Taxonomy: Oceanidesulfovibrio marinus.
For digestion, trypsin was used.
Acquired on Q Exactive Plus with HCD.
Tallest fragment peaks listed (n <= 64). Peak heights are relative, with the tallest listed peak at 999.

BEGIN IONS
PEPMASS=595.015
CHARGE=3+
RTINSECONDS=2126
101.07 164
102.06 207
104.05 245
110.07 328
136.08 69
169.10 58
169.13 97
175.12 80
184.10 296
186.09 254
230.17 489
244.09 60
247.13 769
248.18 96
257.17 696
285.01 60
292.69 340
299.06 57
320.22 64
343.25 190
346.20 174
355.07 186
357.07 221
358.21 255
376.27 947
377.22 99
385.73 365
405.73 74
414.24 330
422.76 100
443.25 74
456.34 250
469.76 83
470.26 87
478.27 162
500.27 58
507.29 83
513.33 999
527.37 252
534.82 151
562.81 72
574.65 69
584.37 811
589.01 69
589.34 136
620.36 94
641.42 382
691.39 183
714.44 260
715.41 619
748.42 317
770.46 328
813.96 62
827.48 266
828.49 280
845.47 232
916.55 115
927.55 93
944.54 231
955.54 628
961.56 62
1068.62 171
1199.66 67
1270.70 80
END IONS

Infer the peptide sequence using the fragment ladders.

Since the precursor at m/z 595.015 has charge 3+, its neutral mass is 1782.023 Da.

The y series is read from the C-terminus and starts from water plus a proton (19.018):
y1 376.27: +357.25 = K(+229.16)
y2 513.33: +137.06 = H
y3 584.37: +71.04 = A
y4 715.41: +131.04 = M
y5 828.49: +113.08 = L/I
Remainder from the last y ion to MH+: 954.54 = a stretch that the mass alone does not identify

The b-ion series, read from the N-terminus, with a start of 1.007 (one proton):
b1 343.25: +342.24 = L/I with the terminal +229.16
b2 456.34: +113.09 = L/I
b3 527.37: +71.03 = A
b4 641.42: +114.05 = N
b5 770.46: +129.04 = E
b6 827.48: +57.02 = G
b7 955.54: +128.06 = Q
b8 1068.62: +113.08 = L/I
b9 1199.66: +131.04 = M
b10 1270.70: +71.04 = A
How far from the last b ion to MH+ minus water? 494.32 = a gap that fits H + K(+229.16) (order open)

Match = (tmt)-LLANEGQLMAHK(tmt), mass (calc.) = 1782.023 Da. These steps cannot tell L from I.

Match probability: 99%
Peaks accounted for: 376.27 [y1] | 513.33 [y2] | 257.17 [y2^2] | 584.37 [y3] | 292.69 [y3^2] | 715.41 [y4] | 358.21 [y4^2] | 828.49 [y5] | 507.29 [y7^2] | 343.25 [b1] | 456.34 [b2] | 527.37 [b3] | 641.42 [b4] | 770.46 [b5] | 827.48 [b6] | 955.54 [b7] | 1068.62 [b8] | 1199.66 [b9] | 1270.70 [b10] | 470.26 [y6-17^2] | 562.81 [y8-18^2] | 927.55 [a7] | 589.01 [parent-18^3] | 589.34 [parent-17^3] | 186.09 [int(AN)] | 244.09 [int(NE)] | 101.07 [Q immonium] | 102.06 [E immonium] | 104.05 [M immonium] | 110.07 [H immonium] | 230.17 [cleaved tag]